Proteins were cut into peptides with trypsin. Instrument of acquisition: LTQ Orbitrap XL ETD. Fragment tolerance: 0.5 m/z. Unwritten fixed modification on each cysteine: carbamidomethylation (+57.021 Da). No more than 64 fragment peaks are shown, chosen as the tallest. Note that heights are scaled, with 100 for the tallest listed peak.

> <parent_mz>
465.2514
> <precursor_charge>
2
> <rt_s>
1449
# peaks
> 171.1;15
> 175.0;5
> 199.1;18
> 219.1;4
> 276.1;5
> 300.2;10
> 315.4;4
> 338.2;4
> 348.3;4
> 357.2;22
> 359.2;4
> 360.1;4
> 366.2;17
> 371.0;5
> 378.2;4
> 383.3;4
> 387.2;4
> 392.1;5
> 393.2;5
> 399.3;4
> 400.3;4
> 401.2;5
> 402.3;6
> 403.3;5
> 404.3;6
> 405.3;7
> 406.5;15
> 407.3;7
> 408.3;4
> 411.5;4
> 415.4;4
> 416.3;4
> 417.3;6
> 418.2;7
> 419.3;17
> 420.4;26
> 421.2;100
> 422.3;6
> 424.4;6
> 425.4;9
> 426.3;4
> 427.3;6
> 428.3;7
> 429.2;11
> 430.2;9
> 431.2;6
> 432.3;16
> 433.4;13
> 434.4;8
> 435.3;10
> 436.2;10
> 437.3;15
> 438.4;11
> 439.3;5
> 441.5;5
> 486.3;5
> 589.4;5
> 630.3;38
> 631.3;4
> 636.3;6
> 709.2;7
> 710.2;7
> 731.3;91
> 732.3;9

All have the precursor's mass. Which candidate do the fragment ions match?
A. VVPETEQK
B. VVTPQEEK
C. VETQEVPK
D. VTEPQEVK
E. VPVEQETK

Answer: B (VVTPQEEK). Ion types: b and y; matched: 6 for A, 9 for B, 1 for C, 2 for D and 2 for E.

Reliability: strong, 95%
Fragment annotation:
a_2: 171.1
b_2: 199.1
y_2: 276.1
b_3: 300.2
y_6^2: 366.2
y_3-H2O: 387.2
y_5: 630.3
y_5+i: 631.3
b_6-H2O: 636.3
y_6: 731.3
y_6+i: 732.3